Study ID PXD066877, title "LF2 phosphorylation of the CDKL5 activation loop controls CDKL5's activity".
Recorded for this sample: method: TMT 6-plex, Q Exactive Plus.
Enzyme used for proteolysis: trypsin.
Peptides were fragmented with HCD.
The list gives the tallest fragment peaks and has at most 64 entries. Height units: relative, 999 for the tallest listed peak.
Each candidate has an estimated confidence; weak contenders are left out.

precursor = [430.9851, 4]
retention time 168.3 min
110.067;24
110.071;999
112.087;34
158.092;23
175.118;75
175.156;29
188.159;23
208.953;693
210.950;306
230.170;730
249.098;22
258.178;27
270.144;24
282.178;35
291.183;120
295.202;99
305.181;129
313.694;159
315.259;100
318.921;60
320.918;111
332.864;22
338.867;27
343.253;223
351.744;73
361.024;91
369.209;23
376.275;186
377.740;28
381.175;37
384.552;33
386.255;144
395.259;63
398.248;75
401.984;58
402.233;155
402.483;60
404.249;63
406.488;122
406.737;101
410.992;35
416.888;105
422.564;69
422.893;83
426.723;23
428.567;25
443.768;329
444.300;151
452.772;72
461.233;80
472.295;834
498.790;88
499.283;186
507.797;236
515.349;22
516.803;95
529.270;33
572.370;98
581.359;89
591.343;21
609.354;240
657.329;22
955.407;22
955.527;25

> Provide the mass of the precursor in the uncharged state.
1719.911 Da, which is the difference m/z − 1.00728 multiplied by 4.

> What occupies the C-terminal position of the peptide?
K, lysine.

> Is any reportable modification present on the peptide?
Modified: yes (a TMT 6/10/11-plex tag on the N-terminus, phosphorylation on S6 and a TMT 6/10/11-plex tag on K10).

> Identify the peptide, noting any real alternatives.
[+229.1629]-LEHQDS[+79.9663]LGRK[+229.1629]
Probability: 0.99
Next best: nothing close

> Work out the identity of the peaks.
110.07 is H immonium; 472.30 is b2; 230.17 is intact tag; 443.77 is y6-H3PO4 2+; 609.35 is b3; 507.80 is y7-H3PO4 2+; 343.25 is b1; 376.28 is y1; 444.30 is a2; 386.26 is y5-H3PO4 2+; 305.18 is b3 2+; 406.49 is parent-H3PO4 4+; 406.74 is parent-H3PO4 4+ 13C; 315.26 is a1; 295.20 is y3 2+; 572.37 is y3-NH3; 581.36 is a3; 461.23 is b6-H3PO4 2+; 351.74 is y4 2+; 112.09 is R-NH3 immonium; 258.18 is y2-NH3 2+; 426.72 is b5 2+; 369.21 is b4 2+; 515.35 is y2-NH3; 591.34 is b3-H2O